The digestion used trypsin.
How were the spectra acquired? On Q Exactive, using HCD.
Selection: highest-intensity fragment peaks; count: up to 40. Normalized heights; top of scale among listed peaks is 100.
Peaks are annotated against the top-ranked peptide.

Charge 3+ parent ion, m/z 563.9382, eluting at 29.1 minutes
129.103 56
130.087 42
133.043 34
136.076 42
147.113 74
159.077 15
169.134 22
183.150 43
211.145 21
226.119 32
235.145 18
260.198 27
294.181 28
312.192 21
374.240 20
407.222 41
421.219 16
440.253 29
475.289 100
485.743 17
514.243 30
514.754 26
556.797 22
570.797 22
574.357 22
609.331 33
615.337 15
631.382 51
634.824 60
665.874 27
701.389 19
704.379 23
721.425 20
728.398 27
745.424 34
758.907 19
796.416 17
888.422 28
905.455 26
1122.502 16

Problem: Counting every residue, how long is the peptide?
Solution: It contains 16 residues.

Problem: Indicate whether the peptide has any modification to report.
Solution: Yes, it carries carbamidomethylation on C8 and carbamidomethylation on C9.

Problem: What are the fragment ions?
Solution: 129.10 (y(1)-H2O+), 130.09 (y(1)-NH3+), 133.04 (immonium C(cam)), 147.11 (y(1)+), 183.15 (internal-PL-CO), 211.15 (internal-PL), 226.12 (b(3)+), 260.20 (y(2)+), 294.18 (internal-PLT-H2O), 312.19 (internal-PLT), 374.24 (y(3)+), 440.25 (b(5)+), 475.29 (y(4)+), 574.36 (y(5)+), 631.38 (y(6)+), 728.40 (y(7)-NH3+), 745.42 (y(7)+), 888.42 (y(8)-NH3+), 905.46 (y(8)+), 1122.50 (y(10)+)

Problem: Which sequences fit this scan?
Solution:
1. GAPLTQGC(cam)C(cam)NGVTNLK, probability 0.99

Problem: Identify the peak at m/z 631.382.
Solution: The identity of the m/z 631.382 peak is y(6)+: the last 6 residues (GVTNLK), charge 1+.

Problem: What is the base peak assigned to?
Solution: Peak at m/z 475.289, assigned y(4)+: the last 4 residues (TNLK), charge 1+.

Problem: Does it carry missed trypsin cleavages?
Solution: None.